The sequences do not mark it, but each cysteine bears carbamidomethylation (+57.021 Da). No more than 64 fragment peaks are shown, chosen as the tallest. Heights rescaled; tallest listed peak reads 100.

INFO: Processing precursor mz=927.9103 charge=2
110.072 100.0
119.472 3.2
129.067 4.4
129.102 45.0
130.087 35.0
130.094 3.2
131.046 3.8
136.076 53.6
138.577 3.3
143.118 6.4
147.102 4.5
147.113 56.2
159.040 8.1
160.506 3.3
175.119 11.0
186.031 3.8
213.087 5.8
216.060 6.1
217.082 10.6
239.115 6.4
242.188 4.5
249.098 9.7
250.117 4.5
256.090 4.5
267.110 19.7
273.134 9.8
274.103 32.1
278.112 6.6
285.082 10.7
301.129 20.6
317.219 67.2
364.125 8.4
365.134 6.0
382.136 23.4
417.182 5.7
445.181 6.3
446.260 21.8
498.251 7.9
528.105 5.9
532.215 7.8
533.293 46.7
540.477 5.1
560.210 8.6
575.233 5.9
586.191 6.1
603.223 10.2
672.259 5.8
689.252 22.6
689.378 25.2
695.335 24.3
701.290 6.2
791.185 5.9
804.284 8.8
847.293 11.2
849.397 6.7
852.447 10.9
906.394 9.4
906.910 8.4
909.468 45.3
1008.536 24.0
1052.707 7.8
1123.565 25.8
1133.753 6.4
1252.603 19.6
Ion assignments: 110.072 immonium H; 129.102 y1-H2O; 130.087 y1-NH3; 131.046 a1; 136.076 immonium Y; 147.113 y1; 159.040 b1; 216.060 b2; 217.082 internal-SE; 239.115 internal-HE-CO; 242.188 y2-H2O; 249.098 internal-HE-H2O; 256.090 internal-SEG-H2O; 267.110 internal-HE; 273.134 internal-YH-CO; 274.103 internal-SEG; 278.112 internal-GYG; 285.082 b3-H2O; 301.129 internal-YH; 317.219 y3; 364.125 internal-HED-H2O; 382.136 internal-HED; 445.181 internal-GSYH; 446.260 y4; 533.293 y5; 689.378 y7; 695.335 y13++; 847.293 b7; 852.447 y8; 909.468 y9; 1008.536 y10; 1123.565 y11; 1252.603 y12
Putative IDs:
- [+43.0058]-DGSYHEDVGYGVSEGLK	0.90
Modifications: carbamylation on the N-terminus
Calculated monoisotopic mass: 1853.8068 Da
Mass error: -0.4 ppm
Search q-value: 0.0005
Protein: DNA repair protein RAD52 homolog (RAD52, P43351)
Protein's organism: Homo sapiens
Measured neutral mass: 1853.806 Da
Order taken from the database: S3-Y4, G11-V12, G15-L16

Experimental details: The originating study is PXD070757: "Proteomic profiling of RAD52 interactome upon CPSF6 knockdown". Taxon: Homo sapiens. Digestion was done with trypsin. Mass spectrometer: Q Exactive. Fragmentation method: HCD.